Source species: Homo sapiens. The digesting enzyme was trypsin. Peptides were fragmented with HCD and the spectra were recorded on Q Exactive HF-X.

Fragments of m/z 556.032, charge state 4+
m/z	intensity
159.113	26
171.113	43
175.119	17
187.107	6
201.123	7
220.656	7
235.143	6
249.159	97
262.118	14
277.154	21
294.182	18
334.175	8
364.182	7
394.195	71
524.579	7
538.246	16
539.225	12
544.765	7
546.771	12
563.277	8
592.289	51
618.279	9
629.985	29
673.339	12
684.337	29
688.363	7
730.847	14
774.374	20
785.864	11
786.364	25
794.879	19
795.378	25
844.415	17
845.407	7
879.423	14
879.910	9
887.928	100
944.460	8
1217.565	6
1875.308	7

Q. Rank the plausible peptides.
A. AVYISVQDKEGEKGVNNGGEK
Match confidence: 99%
Other candidates: none

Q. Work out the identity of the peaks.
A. 159.113 -> int(SV-CO) | 171.113 -> b_2 | 187.107 -> int(SV) | 201.123 -> int(IS) | 249.159 -> int(YI-CO) | 277.154 -> int(YI) | 334.175 -> b_3 | 544.765 -> y_11++ | 563.277 -> y_16+++ | 592.289 -> y_17+++ | 618.279 -> y_6 | 629.985 -> y_18+++ | 673.339 -> y_13++ | 684.337 -> y_19+++ | 730.847 -> y_14++ | 774.374 -> y_8 | 785.864 -> y_15-H2O++ | 786.364 -> y_15-NH3++ | 794.879 -> y_15++ | 795.378 -> y_15++ isotope | 844.415 -> y_16++ | 879.423 -> y_17-NH3++ | 887.928 -> y_17++ | 944.460 -> y_18++ | 1217.565 -> y_12

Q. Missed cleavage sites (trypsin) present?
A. The peptide has 2, after K9 and K13.

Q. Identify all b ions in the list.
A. b2 and b3.

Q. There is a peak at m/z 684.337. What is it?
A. m/z 684.337 is labelled y_19+++, which refers to the last 19 residues (YISVQDKEGEKGVNNGGEK), charge 3+.

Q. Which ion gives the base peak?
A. m/z 887.928 is labelled y_17++, which refers to the last 17 residues (SVQDKEGEKGVNNGGEK), charge 2+.